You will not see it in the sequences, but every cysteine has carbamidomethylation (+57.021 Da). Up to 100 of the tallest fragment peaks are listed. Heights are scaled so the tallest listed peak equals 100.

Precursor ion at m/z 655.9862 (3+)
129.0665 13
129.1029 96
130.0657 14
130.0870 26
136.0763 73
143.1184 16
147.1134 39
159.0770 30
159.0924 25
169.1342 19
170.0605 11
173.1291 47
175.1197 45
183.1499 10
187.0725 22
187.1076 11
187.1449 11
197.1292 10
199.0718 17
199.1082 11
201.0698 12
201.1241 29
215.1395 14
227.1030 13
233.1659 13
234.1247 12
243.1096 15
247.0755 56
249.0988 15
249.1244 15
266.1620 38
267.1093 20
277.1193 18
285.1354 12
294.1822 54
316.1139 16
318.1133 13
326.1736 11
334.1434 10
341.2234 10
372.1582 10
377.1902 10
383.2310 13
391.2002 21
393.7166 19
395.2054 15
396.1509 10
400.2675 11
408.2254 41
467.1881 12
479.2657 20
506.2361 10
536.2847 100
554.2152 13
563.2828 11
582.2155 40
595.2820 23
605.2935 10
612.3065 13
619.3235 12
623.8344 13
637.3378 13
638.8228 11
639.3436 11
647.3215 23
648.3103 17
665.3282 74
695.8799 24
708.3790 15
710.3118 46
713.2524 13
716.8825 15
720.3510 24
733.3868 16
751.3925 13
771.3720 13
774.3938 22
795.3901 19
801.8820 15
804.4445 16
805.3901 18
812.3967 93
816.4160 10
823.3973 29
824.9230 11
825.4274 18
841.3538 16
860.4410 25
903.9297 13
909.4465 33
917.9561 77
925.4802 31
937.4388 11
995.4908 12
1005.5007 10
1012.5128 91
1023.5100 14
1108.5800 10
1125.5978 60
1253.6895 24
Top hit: MDAQ[Deamidated]EHKISLFEGANFK, probable, 95%
PTMs: deamidation on Q4
Molecular formula: C87H132N22O28S
Calculated monoisotopic mass: 1964.9302 Da
Precursor mass error: +3.3 ppm
Bonds covered: 15 of 16
Taxon: Homo sapiens
Measured neutral mass: 1964.937 Da
Order taken from the database: Q4-E5
Fragment matches: 536.2847 = y(5), 129.1029 = y(1)-H2O, 812.3967 = y(7), 1012.5128 = y(9), 917.9561 = y(16)++, 665.3282 = y(6), 1125.5978 = y(10), 247.0755 = b(2), 294.1822 = y(2), 173.1291 = internal-IS-CO, 408.2254 = y(3), 147.1134 = y(1), 266.1620 = internal-HK, 909.4465 = y(16)-NH3++, 925.4802 = y(8), 159.0770 = internal-DA-CO, 201.1241 = internal-IS, 130.0870 = y(1)-NH3, 860.4410 = y(15)++, 1253.6895 = y(11), 695.8799 = y(12)++, 647.3215 = y(6)-H2O, 187.0725 = internal-DA, 391.2002 = y(3)-NH3, 479.2657 = y(4), 267.1093 = internal-EH, 277.1193 = internal-FE, 825.4274 = y(14)++ M+1, 316.1139 = internal-DAQ[Deamidated], 841.3538 = b(7), 249.0988 = internal-EH-H2O, 249.1244 = internal-FE-CO, 243.1096 = internal-GAN, 395.2054 = internal-EHK, 751.3925 = y(13)-H2O++, 129.0665 = internal-GA, 318.1133 = b(3), 713.2524 = b(6), 612.3065 = y(16)+++, 467.1881 = internal-AQ[Deamidated]EH, 995.4908 = y(9)-NH3, 824.9230 = y(14)++, 396.1509 = internal-Q[Deamidated]EH, 816.4160 = y(14)-NH3++, 334.1434 = internal-FEG, 1108.5800 = y(10)-NH3

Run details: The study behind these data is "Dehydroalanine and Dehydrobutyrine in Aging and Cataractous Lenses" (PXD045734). The sample originates from Homo sapiens. Sample details: material: lens fiber cells; extract: urea-insoluble fraction; lens region: outer nucleus. Digestion protease: trypsin. Instrument: Q Exactive, HCD.